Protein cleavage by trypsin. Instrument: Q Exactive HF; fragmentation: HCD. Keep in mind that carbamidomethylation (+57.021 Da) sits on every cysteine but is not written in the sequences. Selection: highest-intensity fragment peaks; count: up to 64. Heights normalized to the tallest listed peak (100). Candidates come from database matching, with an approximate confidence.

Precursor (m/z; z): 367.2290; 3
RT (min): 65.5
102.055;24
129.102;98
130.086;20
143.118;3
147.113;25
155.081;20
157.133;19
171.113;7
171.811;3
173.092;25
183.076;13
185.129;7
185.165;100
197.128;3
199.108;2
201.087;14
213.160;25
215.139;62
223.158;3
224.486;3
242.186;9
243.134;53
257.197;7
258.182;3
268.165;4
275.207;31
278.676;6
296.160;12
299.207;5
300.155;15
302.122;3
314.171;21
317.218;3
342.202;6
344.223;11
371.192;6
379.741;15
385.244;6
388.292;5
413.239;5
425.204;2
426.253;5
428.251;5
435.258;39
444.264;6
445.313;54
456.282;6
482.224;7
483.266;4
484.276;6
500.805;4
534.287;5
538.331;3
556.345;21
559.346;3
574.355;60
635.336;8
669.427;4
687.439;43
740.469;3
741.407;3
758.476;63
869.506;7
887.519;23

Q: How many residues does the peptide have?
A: Peptide length = 10 residues.

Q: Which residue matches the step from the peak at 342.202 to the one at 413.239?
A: For a gap of 71.037, the match is alanine (A), with residue mass 71.037.

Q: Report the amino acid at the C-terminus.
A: K, that is, lysine.

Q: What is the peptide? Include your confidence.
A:
1) VLEALEGLKK [99%]

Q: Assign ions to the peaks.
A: 147.113 = y1 | 275.207 = y2 | 388.292 = y3 | 445.313 = y4 | 223.158 = y4++ | 574.355 = y5 | 687.439 = y6 | 344.223 = y6++ | 758.476 = y7 | 379.741 = y7++ | 887.519 = y8 | 444.264 = y8++ | 500.805 = y9++ | 213.160 = b2 | 342.202 = b3 | 413.239 = b4 | 129.102 = y1-H2O | 130.086 = y1-NH3 | 257.197 = y2-H2O | 258.182 = y2-NH3 | 556.345 = y5-H2O | 278.676 = y5-H2O++ | 669.427 = y6-H2O | 740.469 = y7-H2O | 869.506 = y8-H2O | 435.258 = y8-H2O++ | 185.165 = a2 | 385.244 = a4 | 143.118 = int GL-CO | 157.133 = int AL-CO | 171.113 = int GL | 173.092 = int EA-CO | 183.076 = int EA-H2O | 185.129 = int AL | 201.087 = int EA | 215.139 = int LE-CO | 242.186 = int LK | 243.134 = int LE | 296.160 = int LEA-H2O | 299.207 = int GLK | 300.155 = int LEG | 314.171 = int LEA | 371.192 = int ALEG | 428.251 = int EGLK | 102.055 = E immonium

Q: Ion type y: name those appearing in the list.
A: y1, y2, y3, y4, y5, y6, y7, y8 and y9.

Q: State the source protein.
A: Small ribosomal subunit protein bS20c (RPS20, Q9ASV6, Arabidopsis thaliana), residues 118 to 127 (other genes whose proteins hold it: 1).

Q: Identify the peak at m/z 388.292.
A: Ion y3 is the peak at m/z 388.292: the last 3 residues (LKK), charge 1+.

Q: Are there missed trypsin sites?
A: Yes, 1; the enzyme did not cut after K9.